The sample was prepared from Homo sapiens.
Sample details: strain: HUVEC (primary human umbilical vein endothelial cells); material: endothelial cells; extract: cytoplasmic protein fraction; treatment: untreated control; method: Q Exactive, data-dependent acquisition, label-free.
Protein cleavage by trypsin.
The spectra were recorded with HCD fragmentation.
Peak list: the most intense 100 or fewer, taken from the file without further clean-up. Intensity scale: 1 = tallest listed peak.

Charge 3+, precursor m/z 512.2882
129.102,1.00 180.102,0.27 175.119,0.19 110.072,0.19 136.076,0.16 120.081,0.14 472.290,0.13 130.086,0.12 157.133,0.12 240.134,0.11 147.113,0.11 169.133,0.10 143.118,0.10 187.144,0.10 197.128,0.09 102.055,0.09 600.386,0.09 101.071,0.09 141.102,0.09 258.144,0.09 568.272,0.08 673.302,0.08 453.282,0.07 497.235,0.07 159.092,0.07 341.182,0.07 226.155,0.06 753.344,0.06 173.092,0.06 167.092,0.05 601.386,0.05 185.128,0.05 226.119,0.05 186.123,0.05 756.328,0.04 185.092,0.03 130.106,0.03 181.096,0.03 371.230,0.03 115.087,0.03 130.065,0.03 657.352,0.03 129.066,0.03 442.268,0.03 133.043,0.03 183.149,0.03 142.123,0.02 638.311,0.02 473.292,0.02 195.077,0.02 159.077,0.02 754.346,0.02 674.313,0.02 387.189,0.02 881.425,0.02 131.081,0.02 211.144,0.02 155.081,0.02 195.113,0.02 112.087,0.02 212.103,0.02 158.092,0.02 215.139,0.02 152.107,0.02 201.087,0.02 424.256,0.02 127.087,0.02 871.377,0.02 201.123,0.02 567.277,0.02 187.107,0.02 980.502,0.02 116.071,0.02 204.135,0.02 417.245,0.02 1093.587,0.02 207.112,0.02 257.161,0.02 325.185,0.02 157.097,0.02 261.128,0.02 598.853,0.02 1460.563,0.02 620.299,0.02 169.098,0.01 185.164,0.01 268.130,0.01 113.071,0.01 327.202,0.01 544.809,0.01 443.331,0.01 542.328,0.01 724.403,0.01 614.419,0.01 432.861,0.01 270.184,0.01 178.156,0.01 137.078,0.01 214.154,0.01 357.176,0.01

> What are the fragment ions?
147.113 y1 +K, 567.277 y4 +YQE, 638.311 y5 +A, 753.344 y6 +D, 881.425 y7 +K, 980.502 y8 +V, 1093.587 y9 +I, 185.128 b2 +IA, 442.268 b4 +EK, 129.102 y1-H2O, 130.086 y1-NH3, 258.144 y2-H2O, 387.189 y3-NH3, 620.299 y5-H2O, 424.256 b4-H2O, 157.133 a2, 101.071 imm(Q), 102.055 imm(E), 136.076 imm(Y), 130.106 y1-H2O iso1, 137.078 imm(Y) iso1, 754.346 y6 iso1

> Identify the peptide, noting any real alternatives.
IAEKIVKDAYQEK
Confidence in the match: almost certain

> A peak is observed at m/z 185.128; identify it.
The identity of the m/z 185.128 peak is b2: the first 2 residues (IA), charge 1+.

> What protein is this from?
NADP-dependent malic enzyme (ME1, P48163), residues 513 to 525.